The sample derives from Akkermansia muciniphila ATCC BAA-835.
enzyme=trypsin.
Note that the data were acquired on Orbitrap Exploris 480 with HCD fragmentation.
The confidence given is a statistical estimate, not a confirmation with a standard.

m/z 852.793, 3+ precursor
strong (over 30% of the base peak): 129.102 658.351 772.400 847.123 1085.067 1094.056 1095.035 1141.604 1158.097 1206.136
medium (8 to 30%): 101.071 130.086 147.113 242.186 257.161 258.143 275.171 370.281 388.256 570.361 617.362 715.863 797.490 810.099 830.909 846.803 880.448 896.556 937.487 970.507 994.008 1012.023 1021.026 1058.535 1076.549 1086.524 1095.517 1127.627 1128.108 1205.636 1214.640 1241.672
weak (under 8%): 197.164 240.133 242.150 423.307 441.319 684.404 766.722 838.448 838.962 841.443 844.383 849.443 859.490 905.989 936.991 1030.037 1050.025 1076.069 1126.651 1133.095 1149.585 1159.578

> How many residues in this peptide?
Length: 22 residues.

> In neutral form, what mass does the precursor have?
It is 2555.357 Da, since (m/z − 1.00728) × 3 gives that value.

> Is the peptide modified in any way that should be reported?
Negative.

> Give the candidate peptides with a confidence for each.
1. KLKAENIVTEDGQRDLETQIQK, probability 99%

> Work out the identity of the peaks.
[(129.102, "y1-H2O+"), (1094.056, "y19++"), (772.400, "y20+++"), (847.123, "prec-NH3+++"), (1085.067, "b19++"), (658.351, "y11++"), (1141.604, "b20++"), (1158.097, "y20++"), (1206.136, "y21-NH3++"), (1058.535, "y18++"), (275.171, "y2+"), (258.143, "y2-NH3+"), (147.113, "y1+"), (810.099, "y21+++"), (1214.640, "y21++"), (994.008, "y17++"), (880.448, "y15++"), (970.507, "b17++"), (1021.026, "b18++"), (1205.636, "b21++"), (242.186, "b2+"), (1241.672, "b11+"), (257.161, "y2-H2O+"), (388.256, "y3+"), (370.281, "b3+"), (101.071, "imm. Q"), (617.362, "y5+"), (830.909, "y14++"), (1076.549, "b19-NH3++"), (715.863, "y12++"), (797.490, "b7+"), (130.086, "y1-NH3+"), (937.487, "y16++ isotope"), (896.556, "b8+"), (570.361, "b5+"), (1012.023, "b18-H2O++"), (936.991, "y16++"), (1149.585, "y20-NH3++"), (423.307, "b4-H2O+"), (849.443, "b15++"), (1133.095, "b20-NH3++"), (441.319, "b4+"), (242.150, "internal QI"), (1050.025, "y18-NH3++"), (859.490, "y7+"), (684.404, "b6+"), (1126.651, "b10+"), (905.989, "b16++")]